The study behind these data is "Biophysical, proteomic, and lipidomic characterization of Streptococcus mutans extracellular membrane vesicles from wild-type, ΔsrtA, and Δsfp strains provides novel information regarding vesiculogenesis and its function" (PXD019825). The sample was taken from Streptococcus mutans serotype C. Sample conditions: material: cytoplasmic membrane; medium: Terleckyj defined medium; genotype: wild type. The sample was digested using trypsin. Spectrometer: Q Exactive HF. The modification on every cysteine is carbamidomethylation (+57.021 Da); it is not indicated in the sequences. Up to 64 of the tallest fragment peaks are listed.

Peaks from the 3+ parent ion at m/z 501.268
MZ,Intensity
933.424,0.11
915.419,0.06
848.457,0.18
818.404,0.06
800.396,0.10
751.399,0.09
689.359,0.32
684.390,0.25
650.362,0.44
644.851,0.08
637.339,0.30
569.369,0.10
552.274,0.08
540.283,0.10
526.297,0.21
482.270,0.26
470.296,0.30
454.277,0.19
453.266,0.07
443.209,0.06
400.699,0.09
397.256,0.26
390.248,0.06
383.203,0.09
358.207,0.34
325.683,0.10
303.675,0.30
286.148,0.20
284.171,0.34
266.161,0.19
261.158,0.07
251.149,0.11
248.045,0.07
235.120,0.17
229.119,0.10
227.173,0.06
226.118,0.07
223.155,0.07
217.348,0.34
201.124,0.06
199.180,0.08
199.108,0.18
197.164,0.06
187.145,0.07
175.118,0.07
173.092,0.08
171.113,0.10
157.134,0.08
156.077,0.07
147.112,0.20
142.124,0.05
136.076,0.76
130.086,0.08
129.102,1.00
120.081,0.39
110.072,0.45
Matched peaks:
mz,ion
147.11,y1 +K
284.17,y2 +H
397.26,y3 +L
526.30,y4 +E
689.36,y5 +Y
818.40,y6 +E
933.42,y7 +D
470.30,b4
569.37,b5 +V
684.39,b6 +D
129.10,y1-18
130.09,y1-17
266.16,y2-18
800.40,y6-18
400.70,y6-18^2
915.42,y7-18
453.27,b4-17
751.40,p^2
110.07,imm(H)
136.08,imm(Y)
Shortlist: {"KLLDVDEYELHK": 0.99}
Modifications: none; Molecular formula: C68H108N16O22; Calculated monoisotopic mass: 1500.7824 Da; Intensity explained: 49%; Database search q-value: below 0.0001; Observed mass: 1500.782 Da; Order taken from the database: K1-D4